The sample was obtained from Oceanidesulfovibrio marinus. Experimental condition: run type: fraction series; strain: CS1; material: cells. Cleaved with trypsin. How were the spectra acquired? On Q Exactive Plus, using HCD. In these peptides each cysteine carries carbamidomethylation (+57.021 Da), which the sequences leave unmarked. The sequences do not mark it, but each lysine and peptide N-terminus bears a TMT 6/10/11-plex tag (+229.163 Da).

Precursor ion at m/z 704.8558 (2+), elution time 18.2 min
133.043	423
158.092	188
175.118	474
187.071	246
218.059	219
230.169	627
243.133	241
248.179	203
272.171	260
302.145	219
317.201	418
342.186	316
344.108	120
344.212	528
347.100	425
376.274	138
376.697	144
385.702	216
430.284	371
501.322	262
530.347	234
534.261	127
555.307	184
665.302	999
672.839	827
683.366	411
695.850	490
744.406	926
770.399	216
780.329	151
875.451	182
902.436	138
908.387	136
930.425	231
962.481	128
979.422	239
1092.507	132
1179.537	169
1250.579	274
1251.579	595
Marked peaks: 158.092 [y(1)-NH3]; 175.118 [y(1)]; 230.169 [intact tag]; 302.145 [y(3)-NH3]; 317.201 [b(1)]; 430.284 [b(2)]; 501.322 [b(3)]; 534.261 [y(5)]; 665.302 [y(6)]; 695.850 [prec-H2O(2+)]; 744.406 [b(5)]; 780.329 [y(7)]; 875.451 [b(6)]; 908.387 [y(8)]; 962.481 [b(7)]; 979.422 [y(9)]; 1092.507 [y(10)]
Leading candidate: SLAQDMSQSGR
Confidence: very strong
Mods: only the fixed ones | Monoisotopic mass: 1407.6979 Da | Error: -0.6 ppm | Matched intensity: 47% | Cleavages seen: 8 of 10 | Order not shown by the fragments: Q8-G10
Likely co-fragmented peptide: NPNQSCCGEL/2 at m/z 704.31, with 555.307 [b(3)]; 683.366 [b(4)]; 770.399 [b(5)]; 930.425 [b(6)]